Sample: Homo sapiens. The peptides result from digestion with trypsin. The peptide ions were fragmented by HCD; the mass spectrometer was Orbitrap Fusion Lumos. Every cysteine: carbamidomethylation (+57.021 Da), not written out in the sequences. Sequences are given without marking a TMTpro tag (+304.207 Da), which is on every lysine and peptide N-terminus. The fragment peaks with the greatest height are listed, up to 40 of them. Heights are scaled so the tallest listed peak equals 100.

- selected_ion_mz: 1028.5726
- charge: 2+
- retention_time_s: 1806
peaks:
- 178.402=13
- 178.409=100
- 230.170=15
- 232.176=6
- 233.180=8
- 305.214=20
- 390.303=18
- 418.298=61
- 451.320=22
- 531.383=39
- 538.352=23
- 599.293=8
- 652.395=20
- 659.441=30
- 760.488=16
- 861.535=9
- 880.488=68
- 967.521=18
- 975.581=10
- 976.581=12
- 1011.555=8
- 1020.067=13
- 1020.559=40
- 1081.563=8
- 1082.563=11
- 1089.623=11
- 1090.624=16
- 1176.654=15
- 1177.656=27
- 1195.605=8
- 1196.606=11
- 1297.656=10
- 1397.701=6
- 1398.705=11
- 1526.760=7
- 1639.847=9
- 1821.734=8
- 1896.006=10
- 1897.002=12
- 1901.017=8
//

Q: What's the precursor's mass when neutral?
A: 2055.131 Da = 2 × (m/z − 1.00728).

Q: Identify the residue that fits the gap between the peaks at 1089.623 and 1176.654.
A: The two peaks differ by 87.031; this matches serine (S), residue mass 87.032.

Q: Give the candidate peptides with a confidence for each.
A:
#1 LLQTTNNSPMNSK (prob. 0.99)

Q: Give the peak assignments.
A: y1 (451.32); y2 (538.35); y3 (652.40); y5 (880.49); y6 (967.52); y7 (1081.56); y8 (1195.61); y10 (1397.70); b1 (418.30); b2 (531.38); b3 (659.44); b4 (760.49); b5 (861.54); b6 (975.58); b7 (1089.62); b8 (1176.65); a1 (390.30); precursor-17^2 (1020.07); cleaved tag (305.21); y8 isotope (1196.61)

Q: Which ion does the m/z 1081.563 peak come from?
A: The peak at m/z 1081.563 is the ion y7, which here means the last 7 residues (NSPMNSK), charge 1+.

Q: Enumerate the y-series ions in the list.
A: y1, y2, y3, y5, y6, y7, y8 and y10.